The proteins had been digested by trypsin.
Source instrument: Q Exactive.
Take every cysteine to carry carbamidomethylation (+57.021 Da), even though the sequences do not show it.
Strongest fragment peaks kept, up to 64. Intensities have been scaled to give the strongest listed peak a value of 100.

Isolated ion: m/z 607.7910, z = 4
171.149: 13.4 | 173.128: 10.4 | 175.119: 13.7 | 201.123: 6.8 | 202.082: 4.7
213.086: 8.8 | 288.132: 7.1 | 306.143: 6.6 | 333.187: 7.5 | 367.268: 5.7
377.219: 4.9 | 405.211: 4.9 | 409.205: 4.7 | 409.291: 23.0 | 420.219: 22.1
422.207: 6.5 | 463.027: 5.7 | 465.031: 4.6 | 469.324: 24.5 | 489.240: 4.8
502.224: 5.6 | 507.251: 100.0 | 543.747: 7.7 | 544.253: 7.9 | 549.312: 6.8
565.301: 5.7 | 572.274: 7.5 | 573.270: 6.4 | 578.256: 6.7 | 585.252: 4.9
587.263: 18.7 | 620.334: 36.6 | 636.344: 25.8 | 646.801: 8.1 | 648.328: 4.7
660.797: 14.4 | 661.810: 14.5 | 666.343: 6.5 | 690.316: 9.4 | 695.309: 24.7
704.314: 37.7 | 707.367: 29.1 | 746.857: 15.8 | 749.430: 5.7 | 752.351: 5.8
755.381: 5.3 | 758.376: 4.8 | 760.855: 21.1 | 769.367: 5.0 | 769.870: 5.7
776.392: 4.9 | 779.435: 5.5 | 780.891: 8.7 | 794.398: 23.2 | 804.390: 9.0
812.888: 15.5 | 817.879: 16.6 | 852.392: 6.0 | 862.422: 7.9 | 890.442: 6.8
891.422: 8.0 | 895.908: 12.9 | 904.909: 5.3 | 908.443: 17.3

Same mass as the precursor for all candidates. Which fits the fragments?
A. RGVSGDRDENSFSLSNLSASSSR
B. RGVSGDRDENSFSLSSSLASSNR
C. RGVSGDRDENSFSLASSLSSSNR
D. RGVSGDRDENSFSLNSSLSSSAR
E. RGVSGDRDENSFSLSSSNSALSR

The answer is RGVSGDRDENSFSLNSSLSSSAR, option D. A count of matched b and y ions gives 12 for A, 11 for B, 9 for C, 17 for D and 11 for E.

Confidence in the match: high, 99%
What each peak is:
175.119 y1
333.187 y3
420.219 y4
507.251 y5
620.334 y6
707.367 y7
794.398 y8
908.443 y9
572.274 b6
422.207 b8^2+
543.747 b10^2+
587.263 b11^2+
660.797 b12^2+
704.314 b13^2+
760.855 b14^2+
817.879 b15^2+
904.909 b17^2+
489.240 y5-18
776.392 y8-18
891.422 y9-17
578.256 b11-18^2+
695.309 b13-18^2+
852.392 b16-18^2+
895.908 b17-18^2+
173.128 internal SL-28
201.123 internal SL
202.082 internal NS
544.253 b10^2+ M+1